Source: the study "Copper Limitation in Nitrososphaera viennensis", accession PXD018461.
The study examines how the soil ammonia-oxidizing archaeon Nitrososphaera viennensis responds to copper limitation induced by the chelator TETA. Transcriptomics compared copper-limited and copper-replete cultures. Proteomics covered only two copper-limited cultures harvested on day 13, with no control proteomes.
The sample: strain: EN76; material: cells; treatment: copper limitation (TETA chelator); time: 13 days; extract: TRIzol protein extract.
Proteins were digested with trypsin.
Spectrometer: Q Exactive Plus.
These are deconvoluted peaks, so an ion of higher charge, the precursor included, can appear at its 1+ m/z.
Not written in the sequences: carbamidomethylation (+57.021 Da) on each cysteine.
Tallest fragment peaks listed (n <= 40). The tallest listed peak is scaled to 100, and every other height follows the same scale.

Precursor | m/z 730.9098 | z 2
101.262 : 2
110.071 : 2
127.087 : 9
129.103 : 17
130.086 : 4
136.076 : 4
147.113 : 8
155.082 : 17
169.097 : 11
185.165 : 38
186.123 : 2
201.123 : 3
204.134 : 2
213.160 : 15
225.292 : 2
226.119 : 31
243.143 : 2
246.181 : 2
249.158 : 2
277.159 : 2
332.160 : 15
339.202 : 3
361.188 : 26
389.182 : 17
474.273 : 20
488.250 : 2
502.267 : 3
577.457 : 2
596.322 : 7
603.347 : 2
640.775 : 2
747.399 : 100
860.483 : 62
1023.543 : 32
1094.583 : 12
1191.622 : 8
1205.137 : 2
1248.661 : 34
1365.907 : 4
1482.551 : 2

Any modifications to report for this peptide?
Nope.

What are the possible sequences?
#1 IVGPAYIGSQTQVK [99%]

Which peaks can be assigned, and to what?
mz,ion
147.113,y1
246.181,y2
603.347,y5
747.399,y7
860.483,y8
1023.543,y9
1094.583,y10
596.322,y11(2+)
1248.661,y12
213.160,b2
129.103,y1-H2O
130.086,y1-NH3
185.165,a2
127.087,internal GP-CO
155.082,internal GP
169.097,internal PA
226.119,internal GPA
332.160,internal PAY
389.182,internal GPAY
502.267,internal PAYIG
136.076,immonium Y